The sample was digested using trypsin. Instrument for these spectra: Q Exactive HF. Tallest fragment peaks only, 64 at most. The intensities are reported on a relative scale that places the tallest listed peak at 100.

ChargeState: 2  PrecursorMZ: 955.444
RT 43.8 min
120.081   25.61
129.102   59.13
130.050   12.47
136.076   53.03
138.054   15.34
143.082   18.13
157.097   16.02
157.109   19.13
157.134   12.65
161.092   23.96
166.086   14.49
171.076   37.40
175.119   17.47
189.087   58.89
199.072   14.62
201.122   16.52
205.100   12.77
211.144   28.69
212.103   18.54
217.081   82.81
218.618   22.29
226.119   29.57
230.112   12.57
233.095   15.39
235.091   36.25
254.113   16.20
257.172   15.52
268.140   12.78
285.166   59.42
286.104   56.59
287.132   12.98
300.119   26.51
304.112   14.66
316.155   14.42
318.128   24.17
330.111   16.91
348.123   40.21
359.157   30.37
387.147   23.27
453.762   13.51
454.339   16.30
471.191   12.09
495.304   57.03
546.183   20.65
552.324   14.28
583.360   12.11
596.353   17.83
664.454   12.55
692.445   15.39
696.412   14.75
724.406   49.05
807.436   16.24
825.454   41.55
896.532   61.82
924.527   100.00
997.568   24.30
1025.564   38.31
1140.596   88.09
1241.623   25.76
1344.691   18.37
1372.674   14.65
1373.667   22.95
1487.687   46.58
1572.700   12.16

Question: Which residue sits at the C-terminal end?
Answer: Aspartate, written D.

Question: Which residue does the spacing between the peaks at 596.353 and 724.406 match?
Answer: The gap amounts to 128.053; the matching residue is glutamine (Q) at residue mass 128.059.

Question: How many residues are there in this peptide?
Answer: It has 17 residues.

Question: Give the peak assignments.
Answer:
235.091 → y2 +TD
285.166 → b2 +RQ
495.304 → b4 +PL
596.353 → b5 +T
724.406 → b6 +Q
825.454 → b7 +T
924.527 → b8 +V
1025.564 → b9 +T
1140.596 → b10 +D
1372.674 → b12 +TM
1487.687 → b13 +D
217.081 → y2-H2O
304.112 → y3-H2O
268.140 → b2-NH3
807.436 → b7-H2O
453.762 → b8-H2O++
257.172 → a2
696.412 → a6
896.532 → a8
997.568 → a9
1344.691 → a12
300.119 → int. TDT-H2O
318.128 → int. TDT
330.111 → int. DTM-H2O
348.123 → int. DTM
1373.667 → b12 M+1

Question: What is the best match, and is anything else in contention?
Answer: RQPLTQTVTDTMDTSTD (99%)

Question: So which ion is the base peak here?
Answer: m/z 924.527 corresponds to b8, i.e. the first 8 residues (RQPLTQTV), charge 1+.

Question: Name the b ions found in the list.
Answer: b2, b4, b5, b6, b7, b8, b9, b10, b12 and b13.

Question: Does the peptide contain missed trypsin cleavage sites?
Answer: After R1; 1 in total.

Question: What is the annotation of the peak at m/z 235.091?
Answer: It is y2 at m/z 235.091: the last 2 residues (TD), charge 1+.